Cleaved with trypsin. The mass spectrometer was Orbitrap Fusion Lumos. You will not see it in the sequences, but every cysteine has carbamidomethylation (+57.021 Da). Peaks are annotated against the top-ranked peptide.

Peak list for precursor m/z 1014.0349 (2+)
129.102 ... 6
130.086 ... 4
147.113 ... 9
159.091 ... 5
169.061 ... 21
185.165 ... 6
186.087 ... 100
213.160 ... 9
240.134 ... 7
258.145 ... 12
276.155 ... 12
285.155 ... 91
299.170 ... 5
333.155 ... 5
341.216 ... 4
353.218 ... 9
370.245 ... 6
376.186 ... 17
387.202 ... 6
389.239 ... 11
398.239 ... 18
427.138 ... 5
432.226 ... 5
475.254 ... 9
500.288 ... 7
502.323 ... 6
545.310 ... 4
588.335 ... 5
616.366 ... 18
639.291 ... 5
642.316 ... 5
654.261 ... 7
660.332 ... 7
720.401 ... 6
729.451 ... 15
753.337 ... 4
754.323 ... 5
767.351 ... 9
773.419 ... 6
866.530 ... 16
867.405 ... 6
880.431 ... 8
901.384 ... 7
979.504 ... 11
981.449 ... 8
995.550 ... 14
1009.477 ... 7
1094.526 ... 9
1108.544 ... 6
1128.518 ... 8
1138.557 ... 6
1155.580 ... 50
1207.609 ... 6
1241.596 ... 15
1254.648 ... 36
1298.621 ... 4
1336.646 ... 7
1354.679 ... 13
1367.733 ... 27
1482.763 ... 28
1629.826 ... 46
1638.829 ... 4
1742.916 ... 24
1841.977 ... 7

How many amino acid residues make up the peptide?
17 amino acid residues.

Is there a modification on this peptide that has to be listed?
No.

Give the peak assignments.
129.102	y1-H2O
130.086	y1-NH3
147.113	y1
169.061	b2-NH3
185.165	internal-VL-CO
186.087	b2
213.160	internal-VL
258.145	y2-H2O
276.155	y2
285.155	b3
341.216	internal-QVL
370.245	a4
376.186	internal-LFD
389.239	y3
398.239	b4
427.138	internal-CEH
475.254	internal-VLFD
502.323	y4
545.310	b5
616.366	y5
660.332	b6
729.451	y6
773.419	b7
995.550	y8
1138.557	y9-NH3
1155.580	y9
1254.648	y10
1298.621	b11
1367.733	y11
1482.763	y12
1629.826	y13
1638.829	b14
1742.916	y14
1841.977	y15

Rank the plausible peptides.
GQVLFDLVCEHLNLLEK
Est. probability: 0.99
Alternatives: nothing close